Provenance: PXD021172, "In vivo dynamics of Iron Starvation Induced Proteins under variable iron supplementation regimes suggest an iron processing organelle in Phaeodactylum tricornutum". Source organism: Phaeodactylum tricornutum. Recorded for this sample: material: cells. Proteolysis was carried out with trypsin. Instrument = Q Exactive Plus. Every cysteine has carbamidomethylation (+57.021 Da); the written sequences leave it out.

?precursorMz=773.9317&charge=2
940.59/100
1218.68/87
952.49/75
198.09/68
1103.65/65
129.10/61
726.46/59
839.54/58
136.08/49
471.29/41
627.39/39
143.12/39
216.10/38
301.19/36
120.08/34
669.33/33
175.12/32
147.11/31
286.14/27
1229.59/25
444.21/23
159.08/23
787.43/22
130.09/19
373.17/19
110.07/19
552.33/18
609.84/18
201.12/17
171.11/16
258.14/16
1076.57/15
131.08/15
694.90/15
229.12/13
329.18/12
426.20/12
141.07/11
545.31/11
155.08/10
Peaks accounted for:
y1 +K: 147.11
y5: 471.29
y6 +R: 627.39
y7 +V: 726.46
y8 +I: 839.54
y9 +T: 940.59
y10 +Y: 1103.65
y10++: 552.33
y11 +D: 1218.68
y11++: 609.84
y13++ +GL: 694.90
b2 +AS: 159.08
b3 +G: 216.10
b4 +L: 329.18
b5 +D: 444.21
b10: 1076.57
y1-H2O: 129.10
y1-NH3: 130.09
b2-H2O: 141.07
b3-H2O: 198.09
b5-H2O: 426.20
a2: 131.08
a4: 301.19
int(GL-CO): 143.12
int(PG): 155.08
int(GL): 171.11
int(LD-CO): 201.12
int(LD): 229.12
int(SGL): 258.14
int(GLD): 286.14
int(SGLD): 373.17
immonium Y: 136.08
Interpretation: ASGLDYTIVRPGGLK - 99%
Modified residues: none; Formula: C69H115N19O21; Calculated monoisotopic mass: 1545.8515 Da; Bond coverage: 10 of 14; Taxon: Phaeodactylum tricornutum; Residues the ladder does not order: A1-S2, P11-L14